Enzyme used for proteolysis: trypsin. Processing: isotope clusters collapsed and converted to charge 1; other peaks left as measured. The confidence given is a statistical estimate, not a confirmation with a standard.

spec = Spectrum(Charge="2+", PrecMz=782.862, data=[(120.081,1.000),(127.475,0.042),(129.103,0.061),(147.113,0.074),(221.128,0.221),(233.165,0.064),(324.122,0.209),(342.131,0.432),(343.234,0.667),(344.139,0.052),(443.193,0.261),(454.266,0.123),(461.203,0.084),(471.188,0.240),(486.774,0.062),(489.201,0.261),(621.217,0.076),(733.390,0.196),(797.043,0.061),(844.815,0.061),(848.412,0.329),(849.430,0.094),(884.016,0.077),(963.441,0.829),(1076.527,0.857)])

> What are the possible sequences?
[Gln->pyro-Glu]-QETFLDDFNEPVK
P(correct): 99%
Not ruled out: none in contention

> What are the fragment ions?
147.113  y1
343.234  y3
733.390  y6
848.412  y7
963.441  y8
1076.527  y9
342.131  b3
489.201  b4
129.103  y1-H2O
454.266  y4-H2O
324.122  b3-H2O
471.188  b4-H2O
461.203  a4
120.081  imm. F

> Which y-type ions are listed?
y1, y3, y6, y7, y8 and y9.